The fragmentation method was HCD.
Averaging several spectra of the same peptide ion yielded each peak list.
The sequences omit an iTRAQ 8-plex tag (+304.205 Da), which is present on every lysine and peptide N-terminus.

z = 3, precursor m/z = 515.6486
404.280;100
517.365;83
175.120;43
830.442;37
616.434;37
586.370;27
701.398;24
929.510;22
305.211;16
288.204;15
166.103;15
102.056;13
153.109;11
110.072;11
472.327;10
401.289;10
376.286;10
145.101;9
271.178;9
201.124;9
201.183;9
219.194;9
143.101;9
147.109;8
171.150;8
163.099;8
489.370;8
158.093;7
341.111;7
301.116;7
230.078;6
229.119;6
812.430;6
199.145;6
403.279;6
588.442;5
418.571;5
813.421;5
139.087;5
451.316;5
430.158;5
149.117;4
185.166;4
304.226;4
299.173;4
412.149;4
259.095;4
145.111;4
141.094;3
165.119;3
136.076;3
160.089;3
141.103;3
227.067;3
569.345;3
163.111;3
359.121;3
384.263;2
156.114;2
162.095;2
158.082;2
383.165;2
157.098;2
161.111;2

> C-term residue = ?
Arginine, i.e. R.

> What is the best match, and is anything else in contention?
VLVVEDNALLR
Probability: 99%

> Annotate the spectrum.
175.12 (y1+); 288.20 (y2+); 401.29 (y3+); 472.33 (y4+); 586.37 (y5+); 701.40 (y6+); 830.44 (y7+); 929.51 (y8+); 404.28 (b1+); 517.37 (b2+); 616.43 (b3+); 158.09 (y1-NH3+); 271.18 (y2-NH3+); 384.26 (y3-NH3+); 569.35 (y5-NH3+); 812.43 (y7-H2O+); 813.42 (y7-NH3+); 376.29 (a1+); 489.37 (a2+); 588.44 (a3+); 171.15 (int VV-CO); 199.15 (int VV); 201.12 (int VE-CO); 229.12 (int VE); 230.08 (int DN); 299.17 (int NAL); 301.12 (int DNA); 341.11 (int EDN-H2O); 359.12 (int EDN); 430.16 (int EDNA); 102.06 (imm(E)); 305.21 (intact tag)

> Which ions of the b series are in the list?
b1, b2 and b3.

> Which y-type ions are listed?
y1, y2, y3, y4, y5, y6, y7 and y8.

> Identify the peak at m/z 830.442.
That's y7+ at m/z 830.442, in other words the last 7 residues (EDNALLR), charge 1+.